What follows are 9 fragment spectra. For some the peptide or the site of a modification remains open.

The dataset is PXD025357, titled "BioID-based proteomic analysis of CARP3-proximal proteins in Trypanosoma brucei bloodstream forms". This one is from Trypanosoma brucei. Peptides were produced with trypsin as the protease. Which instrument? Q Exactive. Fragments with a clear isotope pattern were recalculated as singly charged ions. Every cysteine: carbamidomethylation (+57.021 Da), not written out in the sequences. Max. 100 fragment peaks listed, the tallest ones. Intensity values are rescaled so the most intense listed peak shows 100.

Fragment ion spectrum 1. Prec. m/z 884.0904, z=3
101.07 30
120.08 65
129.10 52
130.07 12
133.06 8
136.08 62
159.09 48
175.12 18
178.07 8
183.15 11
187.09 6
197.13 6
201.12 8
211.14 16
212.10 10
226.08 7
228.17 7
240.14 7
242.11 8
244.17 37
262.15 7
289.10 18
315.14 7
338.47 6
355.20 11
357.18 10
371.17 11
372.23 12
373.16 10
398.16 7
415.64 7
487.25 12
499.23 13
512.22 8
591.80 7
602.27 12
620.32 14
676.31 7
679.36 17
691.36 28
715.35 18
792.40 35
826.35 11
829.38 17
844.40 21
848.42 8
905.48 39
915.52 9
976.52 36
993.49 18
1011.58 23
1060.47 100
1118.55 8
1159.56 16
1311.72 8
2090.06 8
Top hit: GFKQAFWQPLCQVSEELDDQPK
Estimated probability: 90%
Intensity explained: 50%
Backbone bonds with an ion: 9 of 21
From protein: Variant surface glycoprotein MITAT 1.2 (P26332)
Protein positions: 31-52
Identified fragments:
Imm-Q 101.07
Imm-F 120.08
y1-H2O 129.10
Imm-W 159.09
b2-H2O 187.09
y2 244.17
y3-NH3 355.20
internal PLC 371.17
y3 372.23
y4 487.25
internal QPLC 499.23
y5 602.27
b6 679.36
y14++ 829.38
y7 844.40
b7-NH3 848.42
b8 993.49
y9 1060.47
y10 1159.56

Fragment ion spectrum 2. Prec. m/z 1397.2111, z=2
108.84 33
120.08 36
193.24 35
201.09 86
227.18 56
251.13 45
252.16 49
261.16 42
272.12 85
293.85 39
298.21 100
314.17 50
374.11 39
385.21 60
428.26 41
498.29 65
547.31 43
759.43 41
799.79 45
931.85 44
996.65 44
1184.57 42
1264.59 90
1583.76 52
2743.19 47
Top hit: LLAEAFPDTPFTIIGEEEATTTDAIK
Estimated probability: 60%
Other candidates: other (40%)
Identified fragments:
Imm-F 120.08
b2 227.18
internal AEA 272.12
b3 298.21
internal LAE 314.17
internal LAEA 385.21
b5 498.29
y5 547.31
y12 1264.59

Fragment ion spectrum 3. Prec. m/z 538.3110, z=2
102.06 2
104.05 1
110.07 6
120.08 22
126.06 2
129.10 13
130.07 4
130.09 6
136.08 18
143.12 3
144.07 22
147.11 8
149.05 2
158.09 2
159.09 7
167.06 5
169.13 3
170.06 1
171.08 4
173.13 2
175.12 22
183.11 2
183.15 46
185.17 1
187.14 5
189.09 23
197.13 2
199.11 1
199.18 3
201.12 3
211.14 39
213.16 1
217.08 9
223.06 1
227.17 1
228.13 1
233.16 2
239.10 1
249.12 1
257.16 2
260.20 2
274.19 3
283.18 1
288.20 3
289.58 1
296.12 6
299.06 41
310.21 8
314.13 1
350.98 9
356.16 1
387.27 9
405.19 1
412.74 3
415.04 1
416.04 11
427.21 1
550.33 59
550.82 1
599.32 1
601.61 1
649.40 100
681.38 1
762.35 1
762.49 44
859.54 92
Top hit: DTPLVYLVR
Estimated probability: 99%
Intensity explained: 69%
Backbone bonds with an ion: 7 of 8
From protein: Post-transcriptional regulator MKT1L (MKT1L, Q38C92)
Protein positions: 692-700
Identified fragments:
Imm-Y 136.08
y1-NH3 158.09
y1 175.12
internal PL-CO 183.15
internal LV-CO 185.17
a2 189.09
internal TP 199.11
internal PL 211.14
internal LV 213.16
b2 217.08
y2-NH3 257.16
y2 274.19
b3-H2O 296.12
internal PLV 310.21
b3 314.13
y3 387.27
b4 427.21
y4 550.33
y5 649.40
y6 762.49
y7 859.54

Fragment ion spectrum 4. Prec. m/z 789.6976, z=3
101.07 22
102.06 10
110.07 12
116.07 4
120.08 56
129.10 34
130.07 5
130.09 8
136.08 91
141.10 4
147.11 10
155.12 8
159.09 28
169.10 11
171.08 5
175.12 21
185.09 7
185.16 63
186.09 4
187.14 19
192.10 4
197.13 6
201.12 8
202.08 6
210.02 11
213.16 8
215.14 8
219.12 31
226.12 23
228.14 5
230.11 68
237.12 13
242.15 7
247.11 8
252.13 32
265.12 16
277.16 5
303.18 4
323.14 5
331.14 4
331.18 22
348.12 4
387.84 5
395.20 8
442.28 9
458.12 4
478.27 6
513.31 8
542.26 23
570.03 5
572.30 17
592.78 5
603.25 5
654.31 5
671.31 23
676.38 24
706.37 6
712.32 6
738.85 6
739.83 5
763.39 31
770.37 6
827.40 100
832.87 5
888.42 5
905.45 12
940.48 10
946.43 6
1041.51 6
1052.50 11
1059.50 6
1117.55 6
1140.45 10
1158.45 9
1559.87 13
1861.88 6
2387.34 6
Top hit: YTADEFSQDTPATIGVEFM[Oxidation]TK
Estimated probability: 99%
Intensity explained: 44%
Backbone bonds with an ion: 9 of 20
From protein: Small GTP-binding protein Rab11 (Tb08.29H22.590, D6XLG8)
Protein positions: 27-47
Identified fragments:
Imm-Q 101.07
Imm-E 102.06
y2-NH3++ 116.07
Imm-F 120.08
y1-H2O 129.10
y1-NH3 130.09
Imm-Y 136.08
y1 147.11
a2 237.12
b2-H2O 247.11
b2 265.12
y3 395.20
y4 542.26
y5 671.31
y6-CH4SO 706.37
y7-CH4SO 763.39
y6 770.37
y7 827.40
y8 940.48
b10-H2O 1140.45
b10 1158.45

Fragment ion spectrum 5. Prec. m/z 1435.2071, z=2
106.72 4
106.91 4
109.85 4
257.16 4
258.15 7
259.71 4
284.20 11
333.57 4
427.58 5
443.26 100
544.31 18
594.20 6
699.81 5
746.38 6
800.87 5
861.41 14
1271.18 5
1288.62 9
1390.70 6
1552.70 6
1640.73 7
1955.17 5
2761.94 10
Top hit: LGLLSSTADTTGLSYTGQELDAMTPAQK
Estimated probability: 90%
Intensity explained: 68%
Backbone bonds with an ion: 6 of 27
From protein: Probable calcium-transporting ATPase (TBA1, P35315)
Protein positions: 638-665
Identified fragments:
y2-H2O 257.16
y2-NH3 258.15
b3 284.20
y4 443.26
y5 544.31
y7 746.38
y8 861.41
y12 1288.62

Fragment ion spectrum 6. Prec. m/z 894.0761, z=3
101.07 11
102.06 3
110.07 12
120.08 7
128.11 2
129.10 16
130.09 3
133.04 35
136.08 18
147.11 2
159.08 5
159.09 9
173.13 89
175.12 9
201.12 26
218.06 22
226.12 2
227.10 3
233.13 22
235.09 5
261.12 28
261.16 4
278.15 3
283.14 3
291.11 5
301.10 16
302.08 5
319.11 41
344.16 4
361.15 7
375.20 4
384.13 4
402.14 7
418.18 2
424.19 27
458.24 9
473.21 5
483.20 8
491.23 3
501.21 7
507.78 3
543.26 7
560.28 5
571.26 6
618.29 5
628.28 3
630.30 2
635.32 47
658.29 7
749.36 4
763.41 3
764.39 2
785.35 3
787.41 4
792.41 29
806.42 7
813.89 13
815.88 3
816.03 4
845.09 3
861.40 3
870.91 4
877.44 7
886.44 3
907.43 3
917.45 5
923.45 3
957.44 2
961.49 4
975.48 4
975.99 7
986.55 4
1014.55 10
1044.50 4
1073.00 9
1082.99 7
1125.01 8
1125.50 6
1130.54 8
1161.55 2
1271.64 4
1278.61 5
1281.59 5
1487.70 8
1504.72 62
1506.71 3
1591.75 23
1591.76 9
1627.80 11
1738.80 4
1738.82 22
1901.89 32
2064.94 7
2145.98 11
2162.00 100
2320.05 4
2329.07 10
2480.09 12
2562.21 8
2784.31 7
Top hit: TVCGTPYYFSPELCQNKPYNNK
Estimated probability: 99%
Intensity explained: 67%
Backbone bonds with an ion: 16 of 21
From protein: non-specific serine/threonine protein kinase (Tb03.3K10.210, Q57V67)
Protein positions: 182-203
Identified fragments:
Imm-Q 101.07
Imm-E 102.06
Imm-F 120.08
y1-H2O 129.10
y1-NH3 130.09
Imm-C(cam) 133.04
Imm-Y 136.08
y1 147.11
internal GT 159.08
a2 173.13
b2 201.12
internal CG 218.06
internal PE 227.10
y4-NH3++ 261.12
y2 261.16
internal CGT-H2O 301.10
internal CGT 319.11
b3 361.15
y3 375.20
b4 418.18
internal PYY 424.19
b5-H2O 501.21
internal PYYF 571.26
y5-NH3 618.29
y5 635.32
internal PYYFS 658.29
y6 763.41
y14-NH3++ 861.40
y7 877.44
y17-NH3++ 1073.00
y10 1278.61
y21-NH3++ 1281.59
y12-NH3 1487.70
y12 1504.72
y13 1591.75
y14 1738.82
y15 1901.89
y16 2064.94
y17 2162.00
y19 2320.05
y20 2480.09

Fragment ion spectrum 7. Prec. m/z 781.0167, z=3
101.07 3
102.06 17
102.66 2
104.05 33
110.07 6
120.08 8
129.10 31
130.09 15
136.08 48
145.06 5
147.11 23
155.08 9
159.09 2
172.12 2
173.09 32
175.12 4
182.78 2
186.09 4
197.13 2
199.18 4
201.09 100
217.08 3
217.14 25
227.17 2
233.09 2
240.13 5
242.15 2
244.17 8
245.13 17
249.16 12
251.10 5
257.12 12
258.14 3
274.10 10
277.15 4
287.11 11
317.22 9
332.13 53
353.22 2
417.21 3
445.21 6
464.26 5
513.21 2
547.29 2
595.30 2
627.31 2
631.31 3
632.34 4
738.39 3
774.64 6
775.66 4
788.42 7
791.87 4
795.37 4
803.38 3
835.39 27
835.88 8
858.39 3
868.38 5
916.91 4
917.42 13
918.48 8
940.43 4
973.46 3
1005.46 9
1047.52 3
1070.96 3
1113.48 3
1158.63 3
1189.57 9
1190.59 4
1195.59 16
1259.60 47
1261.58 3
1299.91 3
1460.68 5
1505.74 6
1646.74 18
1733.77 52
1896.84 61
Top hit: AEMLYSGESNPDEKYYM[Oxidation]GIK
Estimated probability: 99%
Intensity explained: 74%
Backbone bonds with an ion: 14 of 19
From protein: Elongation factor 2 (Tb10.70.2650, Q38BE4)
Protein positions: 351-370
Identified fragments:
Imm-E 102.06
Imm-M 104.05
y1-H2O 129.10
y1-NH3 130.09
Imm-Y 136.08
internal SG 145.06
y1 147.11
a2 173.09
b2 201.09
internal ES 217.08
internal ML-CO 217.14
internal YS-H2O 233.09
internal EK-H2O 240.13
internal ML 245.13
internal LY-CO 249.16
internal YS 251.10
internal EK 258.14
internal SGE 274.10
internal LY 277.15
y3 317.22
b3 332.13
b4 445.21
y4 464.26
y5 627.31
y13++ 795.37
y15-H2O++ 858.39
y7 918.48
y17-CH4SO++ 973.46
y17++ 1005.46
y8 1047.52
y10 1259.60
y12 1460.68
y14 1646.74
y15 1733.77
y16 1896.84

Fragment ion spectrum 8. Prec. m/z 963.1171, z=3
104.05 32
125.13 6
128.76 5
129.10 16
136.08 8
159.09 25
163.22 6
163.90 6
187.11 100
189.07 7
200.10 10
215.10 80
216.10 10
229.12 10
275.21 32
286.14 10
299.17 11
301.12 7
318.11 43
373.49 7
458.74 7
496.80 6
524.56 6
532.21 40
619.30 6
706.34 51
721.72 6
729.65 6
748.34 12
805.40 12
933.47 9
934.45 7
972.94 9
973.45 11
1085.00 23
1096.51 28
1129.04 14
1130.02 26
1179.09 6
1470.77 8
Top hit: DVMGEVAQLSQFDEELYQVSGDGDKK
Estimated probability: 90%
Intensity explained: 78%
Backbone bonds with an ion: 10 of 25
From protein: serine--tRNA ligase (Tb11.02.5020, Q384V4)
Protein positions: 234-259
Identified fragments:
Imm-M 104.05
y1-H2O 129.10
Imm-Y 136.08
a2 187.11
internal MG 189.07
internal AQ 200.10
b2 215.10
internal SQ 216.10
internal EV 229.12
y2 275.21
internal GEV 286.14
internal VAQ 299.17
internal MGE 318.11
b5 532.21
y6 619.30
y7 706.34
y8 805.40
y9 933.47
y17++ 972.94
y19-NH3++ 1085.00
y10 1096.51
y20++ 1129.04

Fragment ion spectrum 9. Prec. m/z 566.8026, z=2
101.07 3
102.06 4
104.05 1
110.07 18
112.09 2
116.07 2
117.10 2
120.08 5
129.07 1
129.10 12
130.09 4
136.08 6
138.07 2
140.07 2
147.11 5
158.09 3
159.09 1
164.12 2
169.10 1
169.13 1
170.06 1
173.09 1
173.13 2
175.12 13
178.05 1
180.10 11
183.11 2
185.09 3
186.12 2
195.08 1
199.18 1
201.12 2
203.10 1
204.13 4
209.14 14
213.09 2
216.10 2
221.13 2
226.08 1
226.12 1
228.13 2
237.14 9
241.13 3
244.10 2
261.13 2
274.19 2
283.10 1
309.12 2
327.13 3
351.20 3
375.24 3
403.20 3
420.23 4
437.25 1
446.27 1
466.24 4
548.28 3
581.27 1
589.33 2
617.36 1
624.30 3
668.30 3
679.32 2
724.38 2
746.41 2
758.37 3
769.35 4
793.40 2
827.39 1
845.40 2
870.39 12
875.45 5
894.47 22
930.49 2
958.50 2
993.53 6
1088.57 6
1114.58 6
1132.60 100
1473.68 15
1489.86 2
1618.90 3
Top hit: TREELESLR
Estimated probability: 90%
Intensity explained: 36%
Backbone bonds with an ion: 6 of 8
From protein: Immunodominant antigen, putative (Tb07.5F10.700, Q57UM8)
Protein positions: 737-745
Identified fragments:
Imm-E 102.06
Imm-R-NH3 112.09
y1-NH3 158.09
y1 175.12
b2-NH3 241.13
y3 375.24
y5 617.36
y6 746.41
b6 758.37
b7-H2O 827.39
b7 845.40
y7 875.45
a8 930.49
b8 958.50
parent 1132.60